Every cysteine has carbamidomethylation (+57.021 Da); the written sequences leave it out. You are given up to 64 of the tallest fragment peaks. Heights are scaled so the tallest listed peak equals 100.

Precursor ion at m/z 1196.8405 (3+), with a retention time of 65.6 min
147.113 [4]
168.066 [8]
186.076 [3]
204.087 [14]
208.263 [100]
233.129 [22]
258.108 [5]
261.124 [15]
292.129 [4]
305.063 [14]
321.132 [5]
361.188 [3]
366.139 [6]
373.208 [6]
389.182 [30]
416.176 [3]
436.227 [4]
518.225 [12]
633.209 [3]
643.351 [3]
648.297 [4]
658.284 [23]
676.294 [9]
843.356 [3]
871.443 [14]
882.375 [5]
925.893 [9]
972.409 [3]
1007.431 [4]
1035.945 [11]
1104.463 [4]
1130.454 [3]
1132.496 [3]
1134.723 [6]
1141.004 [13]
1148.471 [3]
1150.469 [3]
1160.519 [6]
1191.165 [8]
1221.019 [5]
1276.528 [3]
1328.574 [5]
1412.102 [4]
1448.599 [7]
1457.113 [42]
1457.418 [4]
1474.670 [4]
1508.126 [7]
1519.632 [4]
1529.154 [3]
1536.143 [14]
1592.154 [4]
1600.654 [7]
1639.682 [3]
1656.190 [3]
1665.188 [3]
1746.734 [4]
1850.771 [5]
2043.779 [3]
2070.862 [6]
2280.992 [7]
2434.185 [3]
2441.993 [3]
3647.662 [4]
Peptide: PYQEGTPCSQCPLGYSCENSLCEPMRNPEK
Estimated confidence: high
Calculated mass: 3587.4884 Da | Precursor error: +3.1 ppm | Explained intensity: 62% | Bond coverage: 17 of 29 | Protein match: Peptidase inhibitor 16 (Pi16, Q9ET66) | Residues: 178-207 | Neutral mass: 3587.500 Da
Labelled peaks: 147.113 = y_1+, 233.129 = a_2+, 258.108 = QE internal, 261.124 = b_2+, 292.129 = YQ internal, 361.188 = a_3+, 373.208 = y_3+, 389.182 = b_3+, 416.176 = QEGT internal, 436.227 = y_7++, 518.225 = b_4+, 633.209 = PCSQC internal, 643.351 = y_5+, 648.297 = a_6+, 658.284 = b_6-H2O+, 676.294 = b_6+, 871.443 = y_7+, 882.375 = y_14++, 925.893 = y_15++, 1007.431 = y_16++, 1035.945 = y_17++, 1130.454 = b_10-H2O+, 1132.496 = y_19-NH3++, 1141.004 = y_19++, 1148.471 = b_10+, 1160.519 = y_9+, 1191.165 = prec-NH3+++, 1221.019 = y_20++, 1276.528 = y_21-NH3++, 1328.574 = y_22++, 1448.599 = y_24-NH3++, 1457.113 = y_24++, 1474.670 = y_12+, 1536.143 = y_26++, 1592.154 = y_27-NH3++, 1600.654 = y_27++, 1656.190 = y_28-NH3++, 1746.734 = y_14-NH3+, 1850.771 = y_15+, 2070.862 = y_17+, 2280.992 = y_19+

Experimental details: Organism: Mus musculus. Conditions of this sample: material: cerebrospinal fluid. Digestion of the proteins employed trypsin. MS/MS on Q Exactive HF, fragmentation by HCD.